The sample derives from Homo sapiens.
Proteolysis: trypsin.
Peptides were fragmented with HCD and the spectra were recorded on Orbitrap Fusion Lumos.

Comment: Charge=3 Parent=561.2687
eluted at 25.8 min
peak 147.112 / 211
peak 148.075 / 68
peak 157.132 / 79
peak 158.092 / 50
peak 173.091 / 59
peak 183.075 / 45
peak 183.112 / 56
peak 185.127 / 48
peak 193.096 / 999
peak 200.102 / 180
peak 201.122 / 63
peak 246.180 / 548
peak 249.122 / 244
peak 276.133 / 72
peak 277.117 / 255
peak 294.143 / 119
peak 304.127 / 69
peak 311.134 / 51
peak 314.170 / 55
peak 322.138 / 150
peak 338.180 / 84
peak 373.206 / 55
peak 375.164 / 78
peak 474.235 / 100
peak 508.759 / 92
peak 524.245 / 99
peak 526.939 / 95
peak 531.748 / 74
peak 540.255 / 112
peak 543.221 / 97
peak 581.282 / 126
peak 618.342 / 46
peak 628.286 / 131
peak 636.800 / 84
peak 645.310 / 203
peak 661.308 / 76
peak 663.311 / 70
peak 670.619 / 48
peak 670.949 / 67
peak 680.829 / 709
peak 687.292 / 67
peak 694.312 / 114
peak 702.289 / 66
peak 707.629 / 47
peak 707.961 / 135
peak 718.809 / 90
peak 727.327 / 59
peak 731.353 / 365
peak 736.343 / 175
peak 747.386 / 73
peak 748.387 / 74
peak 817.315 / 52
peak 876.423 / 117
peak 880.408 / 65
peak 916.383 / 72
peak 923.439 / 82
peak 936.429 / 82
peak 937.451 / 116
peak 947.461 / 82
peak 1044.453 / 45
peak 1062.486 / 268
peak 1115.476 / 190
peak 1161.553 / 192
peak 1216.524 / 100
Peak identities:
- a1, 193.096
- y12²⁺, 680.829
- y2, 246.180
- y13²⁺, 731.353
- y9, 1062.486
- y1, 147.112
- y11²⁺, 645.310
- y10, 1161.553
- internal AQ, 200.102
- b2, 322.138
- y10²⁺, 581.282
- a2, 294.143
- y7, 876.423
- y8²⁺, 474.235
- b12²⁺, 718.809
- y11-NH3²⁺, 636.800
- y8, 947.461
- b3-H2O, 375.164
- y9²⁺, 531.748
- y6, 747.386
- b2-H2O, 304.127
- internal TA, 173.091
- y5, 618.342
Peptide call: [+57.0215]-YTAQVDAEEKEDVK [75%]; or something unlisted [25%]